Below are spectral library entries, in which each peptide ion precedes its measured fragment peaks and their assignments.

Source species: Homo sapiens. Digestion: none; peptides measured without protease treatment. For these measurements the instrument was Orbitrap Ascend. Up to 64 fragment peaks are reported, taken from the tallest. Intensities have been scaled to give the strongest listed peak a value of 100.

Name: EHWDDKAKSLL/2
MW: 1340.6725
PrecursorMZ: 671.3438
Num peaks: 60
110.0713 3 Imm-H
113.7996 1
120.0810 2
126.0552 3
129.1026 4
132.1021 1 y1
135.0358 1
136.0758 5
138.0553 3
173.1285 5 internal-SL-CO
176.0823 2
182.0819 1
186.0766 2
201.1236 4 internal-SL
204.0871 3
207.1130 1
215.1400 1
221.1034 7
230.1510 1
245.1862 2 y2
249.0984 18 b2-H2O
250.0829 2
267.1091 20 b2
267.1257 1
294.1818 1
421.5714 1
453.1885 5 b3
460.3128 2 y4
484.2997 1
496.7349 3 b8-H2O(2+)
505.7379 2 b8(2+)
527.2767 1
531.3516 2 y5
541.7778 2
545.2341 1 internal-WDDK
582.7950 2
588.2907 2
609.3877 2
616.2737 2
659.4495 2 y6
662.8397 2
665.2314 3 b5-H2O
683.2422 2 b5
755.3228 1
758.4059 3
774.4738 3 y7
864.3702 2 b7-H2O
882.3798 2 b7
889.5020 8 y8
896.4042 2
917.5359 2
944.4910 7
1058.5720 2
1075.5796 25 y9
1192.5759 28 b10-H2O
1210.5856 13 b10
1212.6266 8
1306.6577 6
1323.6713 51
1341.6774 100 prec
Estimated confidence: almost certain, 99%

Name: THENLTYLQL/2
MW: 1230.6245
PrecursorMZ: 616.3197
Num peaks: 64
120.0809 5
132.1019 4 y1
136.0758 26 Imm-Y
159.0916 3
166.0863 5
197.1286 6
225.1233 3
237.1230 3
239.1141 8 b2
242.1501 50 y2-H2O
243.1341 30 y2-NH3
249.1601 7 internal-YL-CO
253.1183 11
260.1607 15 y2
267.1091 3 internal-HE
277.1538 4 internal-YL
325.6669 2
348.6693 3 b6(2+)
356.2186 6 y3-NH3
368.1569 4 b3
373.2448 4 y3
395.1676 4
405.2133 2 internal-YLQ
412.6820 2
435.2709 3
482.1987 8 b4
494.2354 3 internal-HENL
502.2729 3
533.7715 3
567.2876 4 a5
577.2714 3 b5-H2O
595.2844 17 b5
607.8077 2 prec-NH3(2+)
652.3058 2
660.3096 3
661.2982 3
678.3206 52 b6-H2O
696.3312 30 b6
728.2996 4
758.3466 2
796.3634 8
813.3900 11
815.3705 2
823.3751 4
824.3611 3
831.3991 7 a7
841.3853 81 b7-H2O
859.3954 96 b7
862.3891 3
871.4311 3
880.3972 8
910.4399 2
927.4601 4
937.4451 2
944.4868 8 a8
954.4675 13 b8-H2O
955.4548 9 b8-NH3
961.4518 4
972.4800 54 b8
979.4642 7
1083.5575 18
1100.5381 14 b9
1213.6046 6
1230.6288 100
Estimated confidence: almost certain, 99%

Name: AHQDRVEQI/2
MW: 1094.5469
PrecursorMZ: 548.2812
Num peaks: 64
110.0713 9 Imm-H
136.0759 7
136.0869 5
166.0532 2
166.0615 3
181.1086 9 a2
183.1129 2
185.0925 2
192.0770 15
197.1287 2
201.0873 2
201.1236 4
209.1035 55 b2
226.1188 2
240.0979 2
242.1498 6 y2-H2O
243.1339 5 y2-NH3
260.1605 3 y2
279.1340 6
315.1667 3
337.1624 6 b3
427.2176 4
456.2196 2
479.7588 2
495.2458 4
525.1924 4
539.2540 3
539.2802 4 prec-H2O(2+)
574.3242 3
608.2896 2 b5
628.3031 4
638.2778 5
644.3709 5 y5
703.3555 3
707.3548 4 b6
728.3749 2
756.3659 5
757.3590 3
759.3999 19 y6
774.3753 4
799.3781 3
808.4101 3 a7
836.4017 29 b7
865.4299 4
867.3828 6
869.4500 5 y7-H2O
870.4330 16 y7-NH3
878.3874 2
887.4593 99 y7
893.4235 9
929.4204 4
936.4607 7 a8
947.4336 5 b8-NH3
958.5093 2
964.4611 61 b8
965.4528 5
982.4734 8
1007.4884 4 y8-NH3
1007.5234 2
1024.5175 48 y8
1034.4987 2
1060.5190 16
1078.5293 28
1095.5594 100 prec
Estimated confidence: almost certain, 99%

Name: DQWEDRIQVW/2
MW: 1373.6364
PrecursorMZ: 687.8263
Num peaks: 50
120.0808 3
133.0607 11
133.0864 5
134.4950 2
135.0281 3
146.0599 4
146.2244 2
159.0918 15 Imm-W
176.3446 3
180.4300 2
188.0707 58
188.0805 4
205.0975 29 y1
210.0396 3
226.0829 6 b2-H2O
227.0669 14 b2-NH3
229.1551 11
244.0932 30 b2
255.2467 2
294.6342 3
304.1662 23 y2
327.9055 3
414.2137 4 y3-H2O
415.6753 3 b6(2+)
430.1729 5 b3
516.2123 3
517.2645 3
522.2553 3
527.7358 7 b8-NH3(2+)
536.2475 10 b8(2+)
577.2715 4 b9-NH3(2+)
585.7807 7 b9(2+)
595.0388 3
816.4359 16 y6
828.4030 12
830.3442 12 b6
927.4680 18 y7-H2O
943.4245 23 b7
945.4761 32 y7
1043.4952 8 a8
1071.4861 100 b8
1111.6062 7
1131.5609 96 y8
1142.5619 34 a9
1153.5453 5
1155.6458 10
1170.5553 68 b9
1199.6619 10
1243.6914 5
1373.7158 93
Estimated confidence: almost certain, 99%

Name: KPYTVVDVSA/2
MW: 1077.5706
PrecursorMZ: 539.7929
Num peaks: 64
110.0712 2
129.1022 3
131.0814 2
159.0768 4 y2-H2O
159.1130 4 internal-VS-CO
173.1287 2 internal-TV-CO
177.0871 43 y2
183.1127 2 internal-TV-H2O
184.0730 1
187.1080 7 internal-VS
201.1238 3 internal-TV
215.1031 4 internal-VD
215.1393 3
219.1339 4
226.1547 2 b2
233.1284 1
276.1561 2 y3
284.1239 1
362.1720 2 internal-PYT
371.2088 2 b3-H2O
389.2182 1 b3
433.2452 2
437.7566 2
439.2167 1
443.2277 2
453.3440 1
461.2409 2 internal-PYTV
472.2643 1
481.2319 2
489.7503 1
490.2657 2 b4
522.2762 1
530.7885 4 prec-H2O(2+)
558.2557 2
560.3090 3 internal-PYTVV
571.3235 2 b5-H2O
589.3342 14 b5
652.3369 2
657.3239 2
664.3033 4
670.3970 2 b6-H2O
675.3353 4 internal-PYTVVD
686.3484 1
688.4022 15 b6
705.3353 1
722.3587 2
785.4177 8 b7-H2O
803.4301 100 b7
822.4506 2
835.4397 2
845.4368 1
860.4246 7
867.4679 2
872.4520 2
874.5056 4 a8
884.4858 5 b8-H2O
890.4636 5
893.4825 7
902.4994 83 b8
932.0713 2
971.5207 4 b9-H2O
989.5298 17 b9
1067.8121 2
1077.5839 3
Estimated confidence: almost certain, 99%